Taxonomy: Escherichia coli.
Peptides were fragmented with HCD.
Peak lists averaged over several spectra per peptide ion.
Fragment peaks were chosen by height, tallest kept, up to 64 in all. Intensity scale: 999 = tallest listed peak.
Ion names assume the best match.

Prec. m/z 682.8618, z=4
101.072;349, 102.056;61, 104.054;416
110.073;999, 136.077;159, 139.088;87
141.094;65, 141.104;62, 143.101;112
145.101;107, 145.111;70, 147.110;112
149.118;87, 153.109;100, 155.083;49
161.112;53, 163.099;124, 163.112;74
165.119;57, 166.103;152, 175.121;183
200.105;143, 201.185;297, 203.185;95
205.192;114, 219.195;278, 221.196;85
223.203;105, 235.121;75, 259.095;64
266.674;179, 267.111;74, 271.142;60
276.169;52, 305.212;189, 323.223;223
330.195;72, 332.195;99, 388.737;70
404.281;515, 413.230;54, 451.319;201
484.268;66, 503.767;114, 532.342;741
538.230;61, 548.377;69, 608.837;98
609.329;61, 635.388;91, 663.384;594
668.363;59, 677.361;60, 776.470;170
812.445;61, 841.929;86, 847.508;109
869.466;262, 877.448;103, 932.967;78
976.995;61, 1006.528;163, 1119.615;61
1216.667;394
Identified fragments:
175.121  y1 +R
276.169  y2 +T
413.230  y3 +H
484.268  y4 +A
812.445  y8
869.466  y9 +G
1006.528  y10 +H
503.767  y10++
1119.615  y11 +L
1216.667  y12 +P
608.837  y12++
677.361  y13++ +H
841.929  y16++ +AEE
877.448  y17++ +A
976.995  y19++ +AQ
404.281  b1 +[iTRAQ8plex]-V
532.342  b2 +Q
663.384  b3 +M
776.470  b4 +L
847.508  b5 +A
668.363  y13-H2O++
932.967  y18-NH3++
635.388  a3
200.105  internal-AQ
235.121  internal-HP
259.095  internal-EE
267.111  internal-EH
271.142  internal-AQA
101.072  immonium Q
102.056  immonium E
104.054  immonium M
110.073  immonium H
305.212  whole tag
609.329  y12++ isotope
Possible identities:
1. [iTRAQ8plex]-VQMLAQAAEEHPLHGGTGIAHTR (confidence 0.99)
Mods: an iTRAQ 8-plex tag on the N-terminus
Calculated monoisotopic mass: 2727.4182 Da
Bond coverage: 17 of 22
Protein match: Glutamine--fructose-6-phosphate aminotransferase [isomerizing] (glmS, P17169)
Residues the ladder does not order: A8-E10, G16-I19